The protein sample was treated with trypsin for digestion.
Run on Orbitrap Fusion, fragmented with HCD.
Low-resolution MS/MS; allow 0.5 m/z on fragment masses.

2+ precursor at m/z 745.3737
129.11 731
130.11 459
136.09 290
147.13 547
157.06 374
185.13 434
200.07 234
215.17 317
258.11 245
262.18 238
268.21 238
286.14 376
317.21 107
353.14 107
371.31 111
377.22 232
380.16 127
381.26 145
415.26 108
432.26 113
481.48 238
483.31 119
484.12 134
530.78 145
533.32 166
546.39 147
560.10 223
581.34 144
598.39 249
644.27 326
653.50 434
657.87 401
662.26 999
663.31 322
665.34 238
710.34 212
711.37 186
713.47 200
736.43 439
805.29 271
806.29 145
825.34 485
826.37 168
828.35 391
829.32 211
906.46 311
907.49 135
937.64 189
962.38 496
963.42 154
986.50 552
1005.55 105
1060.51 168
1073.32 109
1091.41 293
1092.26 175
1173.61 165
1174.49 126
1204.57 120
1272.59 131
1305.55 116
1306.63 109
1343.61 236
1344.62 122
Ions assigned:
129.11,y1-H2O
136.09,immonium Y
147.13,y1
157.06,a2
185.13,b2
258.11,a3 or y2-H2O
268.21,b3-H2O
286.14,b3
371.31,a4
377.22,y3
381.26,b4-H2O
546.39,y9++
653.50,y11++
662.26,y6
663.31,y6 M+1
665.34,b6
736.43,precursor-H2O++
825.34,y7
826.37,y7 M+1
828.35,b7
829.32,b7 M+1
962.38,y8
963.42,y8 M+1
1091.41,y9
1092.26,y9 M+1
1204.57,y10
1305.55,y11
1306.63,y11 M+1
1343.61,b12
1344.62,b12 M+1
Candidates:
1) ALTLEHYPGMTEK, confident, 99%
Monoisotopic mass: 1488.7283 Da
Precursor mass error: +3.1 ppm
Explained intensity: 57%
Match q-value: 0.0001
Measured neutral mass: 1488.733 Da